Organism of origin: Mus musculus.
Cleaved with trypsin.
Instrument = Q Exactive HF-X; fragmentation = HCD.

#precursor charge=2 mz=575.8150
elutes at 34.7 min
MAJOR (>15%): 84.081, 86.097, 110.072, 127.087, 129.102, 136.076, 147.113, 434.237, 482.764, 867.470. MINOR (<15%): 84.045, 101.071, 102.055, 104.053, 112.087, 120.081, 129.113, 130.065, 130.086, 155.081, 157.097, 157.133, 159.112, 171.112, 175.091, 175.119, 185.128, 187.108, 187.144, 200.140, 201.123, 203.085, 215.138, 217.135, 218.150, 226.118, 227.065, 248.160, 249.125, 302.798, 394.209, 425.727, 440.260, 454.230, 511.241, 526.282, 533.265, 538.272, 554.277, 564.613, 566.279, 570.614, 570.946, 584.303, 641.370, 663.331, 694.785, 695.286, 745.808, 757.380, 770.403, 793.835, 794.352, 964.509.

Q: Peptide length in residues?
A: It has 11 residues.

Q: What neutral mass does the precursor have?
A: A neutral mass of 1149.615 Da follows from (m/z − 1.00728) × 2.

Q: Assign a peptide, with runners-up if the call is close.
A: VSPPENGPVVR
Est. probability: 99%

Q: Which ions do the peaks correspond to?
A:
mz,ion
84.045,immonium E-H2O
102.055,immonium E
112.087,immonium R-NH3
129.113,immonium R
159.112,a2
175.119,y1
187.108,b2
425.727,y8-NH3^2
434.237,y8^2
482.764,y9^2
526.282,y10^2
641.370,y6
770.403,y7
867.470,y8
964.509,y9